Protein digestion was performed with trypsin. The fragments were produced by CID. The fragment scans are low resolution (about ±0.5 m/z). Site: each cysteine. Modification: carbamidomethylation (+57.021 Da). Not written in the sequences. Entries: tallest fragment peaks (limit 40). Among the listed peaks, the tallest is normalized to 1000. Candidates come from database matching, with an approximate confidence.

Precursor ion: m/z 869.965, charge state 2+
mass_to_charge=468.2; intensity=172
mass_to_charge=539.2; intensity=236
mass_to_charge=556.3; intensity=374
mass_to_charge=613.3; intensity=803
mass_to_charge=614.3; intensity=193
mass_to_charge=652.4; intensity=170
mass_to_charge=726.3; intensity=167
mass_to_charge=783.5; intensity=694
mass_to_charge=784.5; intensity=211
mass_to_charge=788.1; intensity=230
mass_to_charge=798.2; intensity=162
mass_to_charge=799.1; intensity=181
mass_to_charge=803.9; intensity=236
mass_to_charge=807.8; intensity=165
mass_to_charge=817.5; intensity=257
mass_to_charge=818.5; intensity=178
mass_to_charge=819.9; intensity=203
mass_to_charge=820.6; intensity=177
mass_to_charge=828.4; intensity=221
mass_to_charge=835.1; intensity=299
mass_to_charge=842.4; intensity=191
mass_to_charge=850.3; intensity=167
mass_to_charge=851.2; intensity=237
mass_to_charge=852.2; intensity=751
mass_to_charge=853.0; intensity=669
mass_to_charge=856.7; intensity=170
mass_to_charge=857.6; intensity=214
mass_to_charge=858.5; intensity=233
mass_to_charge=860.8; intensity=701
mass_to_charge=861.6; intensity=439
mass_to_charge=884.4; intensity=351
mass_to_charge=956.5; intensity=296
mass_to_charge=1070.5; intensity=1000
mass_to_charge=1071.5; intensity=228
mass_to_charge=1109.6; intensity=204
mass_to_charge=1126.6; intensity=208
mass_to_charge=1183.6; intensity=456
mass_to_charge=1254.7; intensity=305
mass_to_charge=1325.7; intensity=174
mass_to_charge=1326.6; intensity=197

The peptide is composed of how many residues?
17 amino acid residues.

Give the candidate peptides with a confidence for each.
QEGVAALWTGIGPNVAR
Chance of being right: 0.99

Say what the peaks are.
1070.5 = y10, 613.3 = y6, 860.8 = parent-H2O++, 783.5 = y8, 1183.6 = y11, 556.3 = y5, 884.4 = y9, 1254.7 = y12, 956.5 = b9, 539.2 = b6-NH3, 1071.5 = y10 13C, 784.5 = y8 13C, 1126.6 = b11, 1109.6 = b11-NH3, 614.3 = y6 13C, 1325.7 = y13, 468.2 = b5-NH3, 652.4 = b7-NH3, 726.3 = y7

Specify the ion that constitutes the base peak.
The annotation at m/z 1070.5 is y10, which stands for the last 10 residues (WTGIGPNVAR), charge 1+.

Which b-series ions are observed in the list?
b9 and b11.

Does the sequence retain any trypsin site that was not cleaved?
No missed cleavages.